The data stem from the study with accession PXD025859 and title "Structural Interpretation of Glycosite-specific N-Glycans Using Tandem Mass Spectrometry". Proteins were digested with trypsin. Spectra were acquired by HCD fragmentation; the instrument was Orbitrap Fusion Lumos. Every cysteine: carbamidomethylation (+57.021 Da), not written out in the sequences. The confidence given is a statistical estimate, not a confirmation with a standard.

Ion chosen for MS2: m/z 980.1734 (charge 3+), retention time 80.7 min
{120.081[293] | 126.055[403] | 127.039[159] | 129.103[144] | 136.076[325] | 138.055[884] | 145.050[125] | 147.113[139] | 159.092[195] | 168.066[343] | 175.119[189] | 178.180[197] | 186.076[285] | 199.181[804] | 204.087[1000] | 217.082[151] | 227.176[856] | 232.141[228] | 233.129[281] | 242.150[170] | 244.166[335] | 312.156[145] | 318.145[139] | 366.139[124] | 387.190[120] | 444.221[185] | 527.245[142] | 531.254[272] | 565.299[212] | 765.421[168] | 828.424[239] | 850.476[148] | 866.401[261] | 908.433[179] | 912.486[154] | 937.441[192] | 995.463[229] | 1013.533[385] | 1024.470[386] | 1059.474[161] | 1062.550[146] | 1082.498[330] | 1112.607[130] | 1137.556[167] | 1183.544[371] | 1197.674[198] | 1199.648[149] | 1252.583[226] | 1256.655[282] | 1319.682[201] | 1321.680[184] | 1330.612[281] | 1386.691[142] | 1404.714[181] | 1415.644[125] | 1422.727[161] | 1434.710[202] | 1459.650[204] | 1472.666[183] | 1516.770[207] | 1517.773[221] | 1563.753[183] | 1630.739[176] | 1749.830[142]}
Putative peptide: ILLDQGQTHSVETPYGSVTFTVYGTPK
ID confidence: 0.90
Alternative assignments: none close
Modified residues: none
Theoretical neutral mass: 2937.4760 Da
Intensity explained: 33%
Bonds covered: 11 of 26
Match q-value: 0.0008
Precursor neutral mass: 2937.498 Da
Stretches of unproven order: L3-E12, P14-Y15, G16-S17, T21-V22, Y23-T25
Marked peaks: y1 147.11, y2 244.17, y5 565.30, y7 765.42, y8 912.49, y9 1013.53, y10 1112.61, y12 1256.66, y14 1516.77, b2 227.18, b12 1321.68, b13 1422.73, y1-H2O 129.10, b13-H2O 1404.71, a2 199.18, internal PYG 318.15, F immonium 120.08, Y immonium 136.08, y14+i 1517.77